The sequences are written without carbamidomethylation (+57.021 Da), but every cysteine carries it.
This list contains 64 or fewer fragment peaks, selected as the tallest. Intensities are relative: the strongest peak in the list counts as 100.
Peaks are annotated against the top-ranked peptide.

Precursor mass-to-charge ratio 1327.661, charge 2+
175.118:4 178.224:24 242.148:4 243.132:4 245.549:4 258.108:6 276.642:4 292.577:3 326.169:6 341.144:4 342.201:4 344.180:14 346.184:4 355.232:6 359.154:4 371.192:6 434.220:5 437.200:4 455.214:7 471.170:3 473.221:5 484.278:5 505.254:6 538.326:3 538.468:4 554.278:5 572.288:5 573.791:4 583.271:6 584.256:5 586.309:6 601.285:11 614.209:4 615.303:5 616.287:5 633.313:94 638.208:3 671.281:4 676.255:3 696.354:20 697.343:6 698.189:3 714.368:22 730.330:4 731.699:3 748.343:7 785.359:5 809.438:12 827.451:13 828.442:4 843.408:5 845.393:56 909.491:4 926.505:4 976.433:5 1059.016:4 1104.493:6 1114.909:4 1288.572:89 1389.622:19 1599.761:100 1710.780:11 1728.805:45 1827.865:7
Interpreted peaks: 175.118 [y1] | 434.220 [y3] | 505.254 [y4] | 633.313 [y5] | 748.343 [y6] | 845.393 [y7] | 976.433 [y8] | 1104.493 [y10] | 1288.572 [y12] | 1389.622 [y13] | 1599.761 [y15] | 1728.805 [y16] | 1827.865 [y17] | 355.232 [b3] | 484.278 [b4] | 714.368 [b6] | 827.451 [b7] | 616.287 [y5-NH3] | 1710.780 [y16-H2O] | 696.354 [b6-H2O] | 697.343 [b6-NH3] | 809.438 [b7-H2O] | 909.491 [b8-NH3] | 242.148 [int LQ] | 243.132 [int EL] | 258.108 [int QE] | 326.169 [int VEP] | 341.144 [int PN[Deamidated]Q] | 342.201 [int ELV] | 344.180 [int TEL] | 359.154 [int QET] | 371.192 [int LQE] | 473.221 [int ETEL] | 671.281 [int PN[Deamidated]QAQM]
Peptide matches:
#1 LLQETELVEPLTPSGAMPN[Deamidated]QAQMR - confident
Formula: C113H188N30O39S2 | Calculated monoisotopic mass: 2653.3091 Da | Explained intensity: 80% | Bond coverage: 16 of 23 | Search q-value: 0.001 | Taxon: Homo sapiens | Measured neutral mass: 2653.307 Da | Residues the ladder does not order: L1-Q3, T5-E6, P10-L11, P13-S14, G15-A16, Q22-M23

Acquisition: Sample: Homo sapiens. Experimental condition: material: ErbB2 immunoprecipitate, gel band. Proteolytic enzyme: trypsin. Precursors were fragmented using HCD; instrument: Orbitrap Fusion.